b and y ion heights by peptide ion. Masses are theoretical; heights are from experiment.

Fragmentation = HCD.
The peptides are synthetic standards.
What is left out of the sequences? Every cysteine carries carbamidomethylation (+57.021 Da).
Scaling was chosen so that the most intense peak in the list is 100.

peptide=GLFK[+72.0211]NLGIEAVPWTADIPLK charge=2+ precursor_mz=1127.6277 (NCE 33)
147.113 23 y(1)
171.113 10 b(2)
260.197 9 y(2)
318.181 8 b(3)
357.250 79 y(3)
470.334 33 y(4)
518.297 14 b(4)
585.361 11 y(5)
632.340 10 b(5)
656.398 9 y(6)
745.424 15 b(6)
757.445 13 y(7)
943.525 5 y(8)
1040.578 100 y(9)
1042.575 13 y(18)++
1139.646 16 y(10)
1210.683 14 y(11)
1339.726 21 y(12)
1452.810 8 y(13)
1509.831 22 y(14)

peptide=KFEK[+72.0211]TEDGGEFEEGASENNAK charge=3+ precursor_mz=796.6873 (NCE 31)
138.589 1 b(2)++
147.113 15 y(1)
218.150 7 y(2)
276.171 8 b(2)
331.659 1 y(6)++
332.193 12 y(3)
353.692 1 b(5)++
367.177 1 y(7)++
395.688 1 y(8)++
405.213 6 b(3)
446.236 28 y(4)
460.209 10 y(9)++
475.727 1 b(7)++
524.731 3 y(10)++
532.748 4 b(9)++
575.278 21 y(5)
597.270 4 b(10)++
598.265 2 y(11)++
605.329 16 b(4)
662.310 65 y(6)
670.804 3 b(11)++
706.377 7 b(5)
735.325 13 b(12)++
777.321 1 y(15)++
790.369 100 y(8)
828.357 1 b(14)++
835.420 12 b(6)
892.366 1 y(17)++
907.392 1 b(16)++
919.412 56 y(9)
950.447 12 b(7)
971.913 1 b(17)++
1007.468 8 b(8)
1048.454 22 y(10)
1064.490 13 b(9)
1121.475 6 b(20)++
1193.532 55 b(10)
1195.523 26 y(11)
1340.600 9 b(11)
1381.587 2 y(13)
1469.643 4 b(12)
1598.686 1 b(13)
1783.725 1 y(17)

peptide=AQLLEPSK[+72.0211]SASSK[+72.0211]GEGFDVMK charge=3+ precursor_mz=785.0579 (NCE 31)
147.113 44 y(1)
200.103 100 b(2)
278.153 32 y(2)
313.187 42 b(3)
320.162 5 y(5)++
377.222 17 y(3)
426.271 26 b(4)
492.249 25 y(4)
541.763 5 y(9)++
555.314 17 b(5)
585.279 5 y(10)++
592.812 10 b(11)++
652.366 7 b(6)
696.339 18 y(6)
736.386 35 b(13)++
825.381 21 y(7)
882.403 93 y(8)
899.930 11 y(16)++
931.463 11 b(17)++
964.451 20 y(17)++
1020.993 14 y(18)++
1082.519 8 y(9)
1169.551 7 y(10)
1256.583 20 y(11)
1271.648 3 b(12)
1414.652 15 y(13)

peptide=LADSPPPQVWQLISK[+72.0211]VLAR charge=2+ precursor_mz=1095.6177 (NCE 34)
175.119 100 y(1)
185.128 2 b(2)
246.156 51 y(2)
300.155 1 b(3)
484.240 2 b(5)
854.001 3 y(14)++
858.541 2 y(7)
971.625 2 y(8)
1099.683 2 y(9)
1285.763 3 y(10)
1384.831 1 y(11)
1609.942 3 y(13)
1706.995 2 y(14)

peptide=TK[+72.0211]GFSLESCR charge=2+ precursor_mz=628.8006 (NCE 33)
175.119 100 y(1)
297.150 5 b(5)++
302.171 100 b(2)
359.193 73 b(3)
506.261 9 b(4)
541.745 4 b(9)++
955.430 92 y(8)

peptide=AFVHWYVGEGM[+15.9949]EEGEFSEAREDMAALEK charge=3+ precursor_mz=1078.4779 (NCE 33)
147.113 40 y(1)
219.113 31 b(2)
276.155 35 y(2)
318.181 6 b(3)
389.239 31 y(3)
455.240 100 b(4)
460.277 28 y(4)
531.314 9 y(5)
545.261 2 b(9)++
567.285 4 y(10)++
573.772 3 b(10)++
641.319 69 b(5)
662.354 22 y(6)
675.322 3 y(12)++
748.856 7 y(13)++
777.381 10 y(7)
804.383 50 b(6)
813.377 5 y(14)++
841.888 19 y(15)++
903.451 38 b(7)
906.409 11 y(16)++
906.424 11 y(8)
960.473 8 b(8)
970.931 4 y(17)++
1062.525 4 y(9)
1072.959 11 y(19)++
1089.515 13 b(9)
1133.562 8 y(10)
1146.537 7 b(10)
1164.505 3 b(20)++
1165.991 29 y(21)++
1215.525 17 y(22)++
1262.604 4 y(11)
1286.540 7 b(22)++
1297.057 26 y(23)++
1349.637 17 y(12)
1387.578 4 b(24)++
1390.097 13 y(24)++
1422.615 5 b(12)
1423.097 10 b(25)++
1458.626 5 y(25)++
1479.639 5 b(26)++
1496.705 12 y(13)
1625.748 4 y(14)
1682.769 16 y(15)
1737.721 3 b(15)
1811.812 5 y(16)

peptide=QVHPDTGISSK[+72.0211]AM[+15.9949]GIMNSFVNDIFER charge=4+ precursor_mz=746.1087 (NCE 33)
175.119 40 y(1)
226.119 8 y(3)++
228.134 8 b(2)
304.162 10 y(2)
451.230 34 y(3)
564.314 36 y(4)
679.341 26 y(5)
793.384 100 y(6)
892.452 72 y(7)
1022.490 41 b(10)
1039.521 41 y(8)
1126.553 12 y(9)
1222.606 4 b(11)
1240.596 7 y(10)

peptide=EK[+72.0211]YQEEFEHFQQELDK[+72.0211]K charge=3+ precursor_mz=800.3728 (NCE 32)
147.113 39 y(1)
311.148 3 b(4)++
330.166 39 b(2)
347.229 100 y(2)
462.256 15 y(3)
493.229 14 b(3)
575.340 16 y(4)
621.288 4 b(4)
687.338 6 y(10)++
704.383 10 y(5)
750.330 1 b(5)
760.873 4 y(11)++
825.394 57 y(12)++
832.441 11 y(6)
889.915 21 y(13)++
953.945 19 y(14)++
960.500 16 y(7)
969.431 3 b(14)++
1035.476 39 y(15)++
1107.568 16 y(8)
1155.484 1 b(8)
1244.627 10 y(9)
1520.738 2 y(11)
1649.781 1 y(12)
1824.771 1 b(13)

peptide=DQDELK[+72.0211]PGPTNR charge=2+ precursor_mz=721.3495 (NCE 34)
175.119 9 y(1)
244.093 11 b(2)
289.162 1 y(2)
359.120 10 b(3)
421.230 1 y(7)++
487.262 3 y(4)
488.162 10 b(4)
544.284 4 y(5)
601.246 4 b(5)
641.337 100 y(6)
801.362 1 b(6)
841.453 18 y(7)
954.537 10 y(8)
955.437 1 b(8)
1083.579 4 y(9)
1198.606 9 y(10)

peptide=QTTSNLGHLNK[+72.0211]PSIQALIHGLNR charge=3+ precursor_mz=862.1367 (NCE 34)
175.119 49 y(1)
230.114 29 b(2)
289.162 12 y(2)
298.667 23 y(5)++
411.751 11 y(7)++
459.267 58 y(4)
596.326 90 y(5)
659.883 20 y(12)++
709.410 65 y(6)
822.494 49 y(7)
893.532 68 y(8)
1021.590 81 y(9)
1066.528 30 b(10)
1134.674 30 y(10)
1178.148 15 y(21)++
1318.759 100 y(12)

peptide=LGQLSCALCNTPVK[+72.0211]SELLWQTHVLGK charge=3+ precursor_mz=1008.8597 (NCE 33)
147.113 38 y(1)
171.113 34 b(2)
204.134 31 y(2)
299.171 100 b(3)
317.218 26 y(3)
412.255 13 b(4)
416.287 11 y(4)
553.346 15 y(5)
654.393 41 y(6)
782.452 28 y(7)
968.531 51 y(8)
1081.615 20 y(9)
1323.742 20 y(11)
1354.680 17 b(23)++
1410.774 25 y(12)
1807.011 21 y(15)